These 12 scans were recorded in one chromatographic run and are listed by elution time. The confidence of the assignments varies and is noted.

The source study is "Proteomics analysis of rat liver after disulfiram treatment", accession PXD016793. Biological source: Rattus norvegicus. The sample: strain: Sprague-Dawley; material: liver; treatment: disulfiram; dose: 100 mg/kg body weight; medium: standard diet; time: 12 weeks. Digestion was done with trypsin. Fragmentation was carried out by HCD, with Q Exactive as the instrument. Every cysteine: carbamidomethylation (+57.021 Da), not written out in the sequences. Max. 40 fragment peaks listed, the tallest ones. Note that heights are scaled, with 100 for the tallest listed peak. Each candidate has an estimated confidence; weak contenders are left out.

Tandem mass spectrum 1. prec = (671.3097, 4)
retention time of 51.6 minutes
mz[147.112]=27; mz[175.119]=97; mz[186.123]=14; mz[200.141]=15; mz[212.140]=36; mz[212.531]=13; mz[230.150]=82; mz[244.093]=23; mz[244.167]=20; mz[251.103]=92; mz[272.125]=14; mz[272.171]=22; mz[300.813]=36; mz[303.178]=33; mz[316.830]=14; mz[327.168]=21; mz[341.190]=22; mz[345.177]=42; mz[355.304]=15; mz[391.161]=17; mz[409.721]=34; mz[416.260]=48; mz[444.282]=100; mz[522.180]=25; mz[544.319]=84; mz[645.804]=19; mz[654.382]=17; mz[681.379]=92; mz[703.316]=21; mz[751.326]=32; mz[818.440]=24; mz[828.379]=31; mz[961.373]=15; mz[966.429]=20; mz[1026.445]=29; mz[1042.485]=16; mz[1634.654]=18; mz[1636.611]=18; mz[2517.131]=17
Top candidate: TKDYQDFQHLDNENDHHQLQR at M+1 0.99
Molecular formula: C113H165N37O40
Protein: Asialoglycoprotein receptor 1 (Asgr1, P02706)
Order taken from the database: T1-K2, Y4-D6, F7-Q8, H9-L10, N12-D15
Peak assignments:
* 175.119 = y1 +R
* 303.178 = y2 +Q
* 416.260 = y3 +L
* 544.319 = y4 +Q
* 681.379 = y5 +H
* 341.190 = y5^2
* 818.440 = y6 +H
* 409.721 = y6^2
* 645.804 = y10^2
* 703.316 = y11^2 +D
* 828.379 = y13^2 +HL
* 230.150 = b2 +TK
* 345.177 = b3 +D
* 751.326 = b6 +YQD
* 1026.445 = b8 +FQ
* 212.140 = b2-18
* 327.168 = b3-18
* 244.093 = internal QD
* 391.161 = internal QDF
* 522.180 = internal DYQD

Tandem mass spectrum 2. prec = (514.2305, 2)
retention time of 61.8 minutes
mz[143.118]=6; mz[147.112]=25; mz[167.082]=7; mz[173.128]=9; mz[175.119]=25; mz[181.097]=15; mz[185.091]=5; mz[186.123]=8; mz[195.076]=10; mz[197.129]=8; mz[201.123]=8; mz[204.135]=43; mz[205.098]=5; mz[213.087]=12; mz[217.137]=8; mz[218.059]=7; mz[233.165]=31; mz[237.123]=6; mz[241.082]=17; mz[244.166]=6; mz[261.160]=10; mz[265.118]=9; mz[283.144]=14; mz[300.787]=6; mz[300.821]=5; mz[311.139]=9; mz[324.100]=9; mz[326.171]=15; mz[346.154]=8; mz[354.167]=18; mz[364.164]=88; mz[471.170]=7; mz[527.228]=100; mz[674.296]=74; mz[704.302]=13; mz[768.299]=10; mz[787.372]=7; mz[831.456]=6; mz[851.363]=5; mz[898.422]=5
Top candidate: EE[-18.0106]IFYCGK 0.50; alternatively E[-18.0106]EIFYCGK 0.40
Protein: Aldo-keto reductase family 1 member D1 (Akr1d1, P31210)
Peak assignments (top candidate):
* 147.112 = y1 +K
* 204.135 = y2 +G
* 364.164 = y3 +C
* 527.228 = y4 +Y
* 674.296 = y5 +F
* 787.372 = y6 +I
* 898.422 = y7 +E[-18.0106]
* 241.082 = b2 +EE[-18.0106]
* 354.167 = b3 +I
* 186.123 = y2-18
* 346.154 = y3-18
* 213.087 = a2
* 326.171 = a3
* 218.059 = internal CG
* 233.165 = internal IF-28
* 261.160 = internal IF
* 283.144 = internal FY-28
* 311.139 = internal FY
* 324.100 = internal YC
* 471.170 = internal FYC

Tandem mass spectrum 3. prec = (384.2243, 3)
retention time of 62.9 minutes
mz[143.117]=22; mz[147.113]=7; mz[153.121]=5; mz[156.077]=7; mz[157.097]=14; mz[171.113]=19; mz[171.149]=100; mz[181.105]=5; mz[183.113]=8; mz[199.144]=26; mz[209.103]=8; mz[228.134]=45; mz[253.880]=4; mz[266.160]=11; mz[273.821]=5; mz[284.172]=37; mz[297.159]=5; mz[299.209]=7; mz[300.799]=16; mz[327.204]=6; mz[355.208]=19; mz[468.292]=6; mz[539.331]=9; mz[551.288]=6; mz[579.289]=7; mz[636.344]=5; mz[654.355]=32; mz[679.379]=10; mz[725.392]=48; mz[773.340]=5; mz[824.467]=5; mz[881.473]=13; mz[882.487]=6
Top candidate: VVAGVAS[+27.9949]ALAHK 0.90
Molecular formula: C51H87N15O15
Precursor mass error: +0.4 ppm
Order taken from the database: none
Peak assignments:
* 147.113 = y1 +K
* 284.172 = y2 +H
* 355.208 = y3 +A
* 468.292 = y4 +L
* 539.331 = y5 +A
* 654.355 = y6 +S[+27.9949]
* 725.392 = y7 +A
* 824.467 = y8 +V
* 881.473 = y9 +G
* 199.144 = b2 +VV
* 327.204 = b4 +AG
* 266.160 = y2-18
* 636.344 = y6-18
* 171.149 = a2
* 299.209 = a4
* 143.117 = internal VA-28
* 157.097 = internal GV
* 171.113 = internal VA
* 209.103 = internal AH
* 228.134 = internal VAG

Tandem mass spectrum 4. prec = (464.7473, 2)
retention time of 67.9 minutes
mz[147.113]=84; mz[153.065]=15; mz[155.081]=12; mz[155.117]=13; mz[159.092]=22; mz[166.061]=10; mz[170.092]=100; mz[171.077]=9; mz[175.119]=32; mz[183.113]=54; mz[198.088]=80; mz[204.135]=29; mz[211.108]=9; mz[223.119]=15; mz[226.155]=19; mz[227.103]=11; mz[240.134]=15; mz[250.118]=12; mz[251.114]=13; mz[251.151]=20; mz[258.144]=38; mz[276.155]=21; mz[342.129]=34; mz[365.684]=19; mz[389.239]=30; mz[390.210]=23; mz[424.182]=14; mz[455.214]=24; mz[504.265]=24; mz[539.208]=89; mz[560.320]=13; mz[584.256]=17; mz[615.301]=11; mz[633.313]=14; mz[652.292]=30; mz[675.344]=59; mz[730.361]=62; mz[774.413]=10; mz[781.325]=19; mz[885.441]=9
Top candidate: ATVN[-17.0265]GLWGK 0.55; alternatively none of these 0.45
Peak assignments:
* 147.113 = y1 +K
* 204.135 = y2 +G
* 390.210 = y3 +W
* 560.320 = y5 +GL
* 155.081 = b2-18
* 159.092 = W immonium

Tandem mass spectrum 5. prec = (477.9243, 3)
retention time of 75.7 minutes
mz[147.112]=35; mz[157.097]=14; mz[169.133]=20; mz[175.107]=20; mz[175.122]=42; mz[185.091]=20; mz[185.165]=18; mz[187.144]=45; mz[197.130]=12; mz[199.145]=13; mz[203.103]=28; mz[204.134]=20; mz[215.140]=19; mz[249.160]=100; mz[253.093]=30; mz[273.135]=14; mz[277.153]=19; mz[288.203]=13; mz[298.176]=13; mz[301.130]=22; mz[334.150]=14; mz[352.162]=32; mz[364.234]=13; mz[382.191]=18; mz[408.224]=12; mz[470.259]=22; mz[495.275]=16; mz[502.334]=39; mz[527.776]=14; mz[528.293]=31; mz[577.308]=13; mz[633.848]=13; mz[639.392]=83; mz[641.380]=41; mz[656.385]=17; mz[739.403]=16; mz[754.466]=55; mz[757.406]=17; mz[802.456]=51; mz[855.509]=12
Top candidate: YLVDHYHTLLR at M+2 0.99
Molecular formula: C67H100N18O17
Order taken from the database: T8-L9
Peak assignments:
* 175.122 = y1 +R
* 288.203 = y2 +L
* 502.334 = y4 +TL
* 639.392 = y5 +H
* 802.456 = y6 +Y
* 470.259 = y7^2 +H
* 527.776 = y8^2 +D
* 577.308 = y9^2 +V
* 633.848 = y10^2 +L
* 277.153 = b2 +YL
* 249.160 = a2
* 352.162 = internal VDH

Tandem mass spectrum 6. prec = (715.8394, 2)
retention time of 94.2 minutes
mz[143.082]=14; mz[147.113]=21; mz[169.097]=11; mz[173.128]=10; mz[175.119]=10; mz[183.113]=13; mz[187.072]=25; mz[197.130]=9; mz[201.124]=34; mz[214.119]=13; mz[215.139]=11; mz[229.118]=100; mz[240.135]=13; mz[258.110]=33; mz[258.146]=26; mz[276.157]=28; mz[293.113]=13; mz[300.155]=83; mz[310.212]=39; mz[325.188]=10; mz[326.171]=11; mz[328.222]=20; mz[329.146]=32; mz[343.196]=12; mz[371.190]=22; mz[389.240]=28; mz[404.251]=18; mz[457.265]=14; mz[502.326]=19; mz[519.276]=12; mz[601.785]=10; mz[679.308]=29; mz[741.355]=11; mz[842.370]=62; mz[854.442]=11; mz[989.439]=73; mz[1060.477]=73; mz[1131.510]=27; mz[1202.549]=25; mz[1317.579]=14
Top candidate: LDAAAFYCDKEK 0.90
Molecular formula: C63H95N15O21S
Precursor mass error: +6.6 ppm
Protein: Formimidoyltransferase-cyclodeaminase (Ftcd, O88618)
Order taken from the database: none
Peak assignments:
* 147.113 = y1 +K
* 276.157 = y2 +E
* 404.251 = y3 +K
* 519.276 = y4 +D
* 679.308 = y5 +C
* 842.370 = y6 +Y
* 989.439 = y7 +F
* 1060.477 = y8 +A
* 1131.510 = y9 +A
* 1202.549 = y10 +A
* 601.785 = y10^2
* 1317.579 = y11 +D
* 229.118 = b2 +LD
* 300.155 = b3 +A
* 371.190 = b4 +A
* 258.146 = y2-18
* 201.124 = a2
* 343.196 = a4
* 143.082 = internal AA
* 187.072 = internal DA
* 214.119 = internal AAA
* 258.110 = internal DAA
* 329.146 = internal DAAA

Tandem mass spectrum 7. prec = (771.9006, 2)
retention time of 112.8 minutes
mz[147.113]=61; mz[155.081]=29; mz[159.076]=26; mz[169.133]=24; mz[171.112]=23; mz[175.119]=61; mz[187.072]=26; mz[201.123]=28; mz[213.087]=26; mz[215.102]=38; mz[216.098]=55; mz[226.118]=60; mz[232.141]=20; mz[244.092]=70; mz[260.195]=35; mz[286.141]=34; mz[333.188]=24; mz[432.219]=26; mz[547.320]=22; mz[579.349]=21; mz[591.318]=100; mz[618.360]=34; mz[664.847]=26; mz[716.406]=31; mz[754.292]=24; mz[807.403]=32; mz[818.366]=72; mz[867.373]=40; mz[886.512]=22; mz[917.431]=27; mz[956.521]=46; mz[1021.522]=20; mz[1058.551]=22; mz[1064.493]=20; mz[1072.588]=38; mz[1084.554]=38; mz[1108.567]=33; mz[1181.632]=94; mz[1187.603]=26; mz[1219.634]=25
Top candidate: VDFPQD[-18.0106]QLATLTGR 0.85; alternatively none of these 0.15
Molecular formula: C68H107N19O22
Precursor mass error: +1.8 ppm
Order taken from the database: V1-D2, P4-Q5, D6-L8, T10-L11
Peak assignments:
* 175.119 = y1 +R
* 232.141 = y2 +G
* 333.188 = y3 +T
* 547.320 = y5 +TL
* 618.360 = y6 +A
* 956.521 = y9 +D[-18.0106]QL
* 1181.632 = y11 +PQ
* 591.318 = y11^2
* 664.847 = y12^2 +F
* 215.102 = b2 +VD

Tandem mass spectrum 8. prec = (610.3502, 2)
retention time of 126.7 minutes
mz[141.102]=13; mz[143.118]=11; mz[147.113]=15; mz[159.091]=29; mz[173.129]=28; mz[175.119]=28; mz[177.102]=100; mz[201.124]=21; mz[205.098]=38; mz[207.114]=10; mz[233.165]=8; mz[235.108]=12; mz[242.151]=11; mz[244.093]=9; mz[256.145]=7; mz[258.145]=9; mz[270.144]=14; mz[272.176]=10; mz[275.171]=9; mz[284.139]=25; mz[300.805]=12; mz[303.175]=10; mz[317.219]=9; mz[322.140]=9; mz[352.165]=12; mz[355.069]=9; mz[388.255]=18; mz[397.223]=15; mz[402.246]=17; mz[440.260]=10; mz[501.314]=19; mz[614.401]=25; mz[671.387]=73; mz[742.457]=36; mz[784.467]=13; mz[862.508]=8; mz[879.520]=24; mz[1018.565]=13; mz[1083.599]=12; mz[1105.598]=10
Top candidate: ISSFIPWIQK at M+1 0.99
Molecular formula: C60H91N13O14
Order taken from the database: S3-F4, P6-W7
Peak assignments:
* 147.113 = y1 +K
* 275.171 = y2 +Q
* 388.255 = y3 +I
* 671.387 = y5 +PW
* 784.467 = y6 +I
* 1018.565 = y8 +SF
* 1105.598 = y9 +S
* 201.124 = b2 +IS
* 258.145 = y2-17
* 270.144 = b3-18
* 173.129 = a2
* 322.140 = internal SSF
* 397.223 = internal IPW
* 159.091 = W immonium

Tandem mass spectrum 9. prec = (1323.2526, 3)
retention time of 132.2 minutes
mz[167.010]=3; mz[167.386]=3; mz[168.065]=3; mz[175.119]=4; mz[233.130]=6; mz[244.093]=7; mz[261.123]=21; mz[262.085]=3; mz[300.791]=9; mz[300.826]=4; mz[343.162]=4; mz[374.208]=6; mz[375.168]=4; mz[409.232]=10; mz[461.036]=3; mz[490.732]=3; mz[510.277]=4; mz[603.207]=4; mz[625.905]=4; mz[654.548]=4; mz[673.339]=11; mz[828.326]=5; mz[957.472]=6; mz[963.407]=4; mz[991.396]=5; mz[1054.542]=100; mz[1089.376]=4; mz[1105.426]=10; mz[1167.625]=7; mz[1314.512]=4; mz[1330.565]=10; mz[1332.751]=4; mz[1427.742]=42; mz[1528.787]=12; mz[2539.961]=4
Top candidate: GDAVCTGSGWNPQPSCEEMTCLTPYIPNGIYTPHR at M+2 0.90
Molecular formula: C169H253N47O56S4
Protein: Complement factor H (Cfh, Q91YB6)
Order taken from the database: G1-A3, C5-W10, P12-Q13, P14-L22, P24-Y25, P27-I30, P33-H34
Peak assignments:
* 175.119 = y1 +R
* 409.232 = y3 +PH
* 510.277 = y4 +T
* 673.339 = y5 +Y
* 1054.542 = y9
* 1167.625 = y10 +I
* 1427.742 = y12 +PY
* 1528.787 = y13 +T
* 244.093 = b3 +GDA
* 343.162 = b4 +V
* 991.396 = b10
* 1105.426 = b11 +N
* 1330.565 = b13 +PQ
* 233.130 = internal PY-28
* 261.123 = internal PY
* 262.085 = internal CT
* 374.208 = internal PYI
* 375.168 = internal TCL
* 603.207 = internal PSCEE

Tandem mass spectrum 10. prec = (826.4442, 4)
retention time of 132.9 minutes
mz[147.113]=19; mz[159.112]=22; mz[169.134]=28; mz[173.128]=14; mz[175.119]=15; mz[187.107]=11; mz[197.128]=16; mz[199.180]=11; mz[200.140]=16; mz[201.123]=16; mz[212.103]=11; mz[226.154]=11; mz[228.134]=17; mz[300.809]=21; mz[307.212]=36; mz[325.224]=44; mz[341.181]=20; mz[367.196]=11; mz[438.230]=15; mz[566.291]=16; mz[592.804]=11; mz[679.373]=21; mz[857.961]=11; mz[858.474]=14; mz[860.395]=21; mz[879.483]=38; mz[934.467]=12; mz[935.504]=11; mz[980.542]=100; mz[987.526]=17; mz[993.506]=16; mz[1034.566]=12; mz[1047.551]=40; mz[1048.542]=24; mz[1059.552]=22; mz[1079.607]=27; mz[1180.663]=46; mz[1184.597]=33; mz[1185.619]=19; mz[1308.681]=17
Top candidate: KPVPFSDYIHPVCLPDKQTVTSLLQAGYK at M+1 0.90
Molecular formula: C152H237N37O43S
Protein: Prothrombin (F2, P18292)
Order taken from the database: K1-P2, P4-Y8, P11-Q18, S22-L23, G27-Y28
Peak assignments:
* 147.113 = y1 +K
* 367.196 = y3 +GY
* 438.230 = y4 +A
* 566.291 = y5 +Q
* 679.373 = y6 +L
* 879.483 = y8 +SL
* 980.542 = y9 +T
* 1079.607 = y10 +V
* 1180.663 = y11 +T
* 1059.552 = y19^2
* 226.154 = b2 +KP
* 325.224 = b3 +V
* 934.467 = b8
* 1047.551 = b9 +I
* 1184.597 = b10 +H
* 592.804 = b10^2
* 307.212 = b3-18
* 169.134 = internal PV-28
* 173.128 = internal TV-28
* 197.128 = internal PV
* 201.123 = internal TV
* 341.181 = internal PDK

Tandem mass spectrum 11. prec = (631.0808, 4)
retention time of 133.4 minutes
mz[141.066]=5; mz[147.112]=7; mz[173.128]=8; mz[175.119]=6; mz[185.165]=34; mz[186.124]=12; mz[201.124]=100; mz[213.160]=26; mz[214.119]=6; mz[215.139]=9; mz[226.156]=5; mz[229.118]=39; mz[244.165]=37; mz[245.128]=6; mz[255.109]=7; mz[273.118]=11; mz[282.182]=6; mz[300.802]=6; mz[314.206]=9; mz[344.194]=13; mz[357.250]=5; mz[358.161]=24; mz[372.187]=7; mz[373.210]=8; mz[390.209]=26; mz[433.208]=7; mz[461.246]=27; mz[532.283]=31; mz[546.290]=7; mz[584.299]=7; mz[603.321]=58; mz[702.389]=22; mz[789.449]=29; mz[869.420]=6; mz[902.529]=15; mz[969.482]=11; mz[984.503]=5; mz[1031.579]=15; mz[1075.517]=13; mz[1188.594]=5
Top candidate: GTNVIVSLSSILHD[-18.0106]DKEFPNPEK 0.10; alternatively GTNVIVSLSSILHDD[-18.0106]KEFPNPEK 0.10; alternatively GTNVIVSLS[-18.0106]SILHDDKEFPNPEK 0.05; alternatively GTNVIVSLSS[-18.0106]ILHDDKEFPNPEK 0.05; alternatively none of these 0.70
Peak assignments (top candidate):
* 147.112 = y1 +K
* 373.210 = y3 +PE
* 584.299 = y5 +PN
* 869.420 = y15^2
* 969.482 = y17^2 +SL
* 273.118 = b3 +GTN
* 372.187 = b4 +V
* 141.066 = b2-18
* 255.109 = b3-18
* 245.128 = a3
* 344.194 = a4

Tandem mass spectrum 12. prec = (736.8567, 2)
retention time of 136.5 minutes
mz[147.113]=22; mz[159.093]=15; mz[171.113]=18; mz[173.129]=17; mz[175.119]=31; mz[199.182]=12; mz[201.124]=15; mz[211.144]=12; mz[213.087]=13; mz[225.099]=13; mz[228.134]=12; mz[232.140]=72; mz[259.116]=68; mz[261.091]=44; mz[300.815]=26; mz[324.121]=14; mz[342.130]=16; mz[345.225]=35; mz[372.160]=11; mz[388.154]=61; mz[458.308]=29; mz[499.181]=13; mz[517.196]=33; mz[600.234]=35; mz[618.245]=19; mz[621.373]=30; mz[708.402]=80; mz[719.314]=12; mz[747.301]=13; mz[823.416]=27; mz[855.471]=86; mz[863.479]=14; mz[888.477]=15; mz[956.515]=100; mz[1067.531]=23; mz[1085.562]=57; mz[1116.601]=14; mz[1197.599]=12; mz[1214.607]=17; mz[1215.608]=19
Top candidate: [+27.9949]-VMEETFSYLLGR 0.90
Molecular formula: C66H101N15O21S
Precursor mass error: -1.9 ppm
Protein: Arginase-1 (Arg1, P07824)
Order taken from the database: V1-M2
Peak assignments:
* 175.119 = y1 +R
* 232.140 = y2 +G
* 345.225 = y3 +L
* 458.308 = y4 +L
* 621.373 = y5 +Y
* 708.402 = y6 +S
* 855.471 = y7 +F
* 956.515 = y8 +T
* 1085.562 = y9 +E
* 1214.607 = y10 +E
* 388.154 = b3 +[+27.9949]-VME
* 517.196 = b4 +E
* 618.245 = b5 +T
* 499.181 = b4-18
* 600.234 = b5-18
* 747.301 = b6-18
* 171.113 = internal LG
* 261.091 = internal ME
* 1215.608 = y10 isotope